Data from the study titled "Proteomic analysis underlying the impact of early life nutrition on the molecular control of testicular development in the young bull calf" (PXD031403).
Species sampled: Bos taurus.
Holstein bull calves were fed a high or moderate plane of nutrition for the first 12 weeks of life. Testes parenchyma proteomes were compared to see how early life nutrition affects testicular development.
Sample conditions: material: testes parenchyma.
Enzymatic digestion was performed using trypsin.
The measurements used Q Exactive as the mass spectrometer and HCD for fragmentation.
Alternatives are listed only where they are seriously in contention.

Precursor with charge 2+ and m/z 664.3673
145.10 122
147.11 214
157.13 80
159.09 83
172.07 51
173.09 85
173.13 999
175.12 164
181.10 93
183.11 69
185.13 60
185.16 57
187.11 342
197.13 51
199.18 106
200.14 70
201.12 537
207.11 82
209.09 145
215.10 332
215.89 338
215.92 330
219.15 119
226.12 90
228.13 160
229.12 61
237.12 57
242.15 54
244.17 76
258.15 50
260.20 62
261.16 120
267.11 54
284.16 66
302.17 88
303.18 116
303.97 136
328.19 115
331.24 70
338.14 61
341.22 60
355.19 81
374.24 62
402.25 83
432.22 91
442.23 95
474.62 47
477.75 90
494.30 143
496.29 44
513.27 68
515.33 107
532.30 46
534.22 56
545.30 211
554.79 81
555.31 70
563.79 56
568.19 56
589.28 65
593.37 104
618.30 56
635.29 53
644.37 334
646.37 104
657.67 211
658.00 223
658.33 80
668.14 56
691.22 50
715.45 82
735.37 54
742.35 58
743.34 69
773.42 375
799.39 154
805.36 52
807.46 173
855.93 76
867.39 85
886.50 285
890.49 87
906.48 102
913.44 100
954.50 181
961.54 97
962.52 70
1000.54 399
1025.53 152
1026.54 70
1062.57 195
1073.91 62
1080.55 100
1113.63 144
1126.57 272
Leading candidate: DVLNLEVLEQR (prob. 99%)
PTMs: none
Elemental formula: C57H98N16O20
Mass error: +4.3 ppm
Matched intensity: 25%
Cleavages seen: 9 of 10
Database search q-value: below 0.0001
Source protein: Shootin-1 (SHTN1, A0A3Q1MCX8)
Taxon: Bos taurus
Measured neutral mass: 1326.720 Da
Residues the ladder does not order: D1-V2
Peaks accounted for: 1000.54 [y8], 773.42 [y6], 187.11 [a2], 644.37 [y5], 215.10 [b2], 886.50 [y7], 545.30 [y4], 175.12 [y1], 1113.63 [y9], 303.18 [y2], 328.19 [b3], 442.23 [b4], 432.22 [y3], 555.31 [b5], 341.22 [internal-LNL]
Looks chimeric with: TVTAM[+15.9949]DVVYALK [z=2] - 147.11 [y1], 201.12 [b2], 260.20 [y2], 302.17 [b3], 331.24 [y3], 494.30 [y4], 593.37 [y5], 807.46 [y7], 954.50 [y8]